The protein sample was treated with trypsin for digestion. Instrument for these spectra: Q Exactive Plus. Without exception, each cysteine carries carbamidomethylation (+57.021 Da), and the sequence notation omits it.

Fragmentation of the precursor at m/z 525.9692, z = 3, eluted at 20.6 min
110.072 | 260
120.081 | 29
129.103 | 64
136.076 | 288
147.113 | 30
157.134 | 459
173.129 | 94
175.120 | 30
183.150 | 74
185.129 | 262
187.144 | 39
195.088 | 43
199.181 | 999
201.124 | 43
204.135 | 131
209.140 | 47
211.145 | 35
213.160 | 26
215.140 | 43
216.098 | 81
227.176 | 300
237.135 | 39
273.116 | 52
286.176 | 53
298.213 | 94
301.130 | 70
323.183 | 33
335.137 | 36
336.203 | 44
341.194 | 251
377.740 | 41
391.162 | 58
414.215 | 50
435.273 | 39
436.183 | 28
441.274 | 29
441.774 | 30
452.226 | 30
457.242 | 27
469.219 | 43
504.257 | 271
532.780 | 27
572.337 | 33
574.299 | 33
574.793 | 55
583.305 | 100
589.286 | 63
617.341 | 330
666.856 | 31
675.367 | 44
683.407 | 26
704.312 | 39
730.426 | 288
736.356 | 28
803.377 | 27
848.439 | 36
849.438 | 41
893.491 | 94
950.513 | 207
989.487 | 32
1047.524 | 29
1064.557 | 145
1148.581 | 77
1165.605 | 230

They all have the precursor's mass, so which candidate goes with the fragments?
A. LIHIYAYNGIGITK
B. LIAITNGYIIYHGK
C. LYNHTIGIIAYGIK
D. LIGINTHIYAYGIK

B

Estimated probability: 99%
Matched peaks:
  110.07 imm H
  129.10 y1-H2O
  136.08 imm Y
  147.11 y1
  157.13 int. IA-CO
  185.13 int. IA
  187.14 int. IT-CO
  195.09 int. HG
  199.18 a2
  204.14 y2
  215.14 int. IT
  216.10 int. TN
  227.18 b2
  286.18 int. AIT
  298.21 b3
  301.13 int. YH
  323.18 y3-H2O
  335.14 int. NGY
  341.19 y3
  414.22 int. IYH
  436.18 int. TNGY
  504.26 y4
  532.78 y9++
  574.30 y10-H2O++
  574.79 y10-NH3++
  583.31 y10++
  617.34 y5
  666.86 y12-NH3++
  675.37 y12++
  683.41 b7
  730.43 y6
  893.49 y7
  950.51 y8
  1047.52 y9-NH3
  1064.56 y9
  1148.58 y10-NH3
  1165.61 y10
Further peaks fit a co-eluting peptide: HVVVHPIVLLSVVDHYNR (4+, m/z 524.80): y1 175.12, b2 237.14, b3 336.20, b4 435.27, y3 452.23, y4 589.29, y5 704.31, y6 803.38, y8 989.49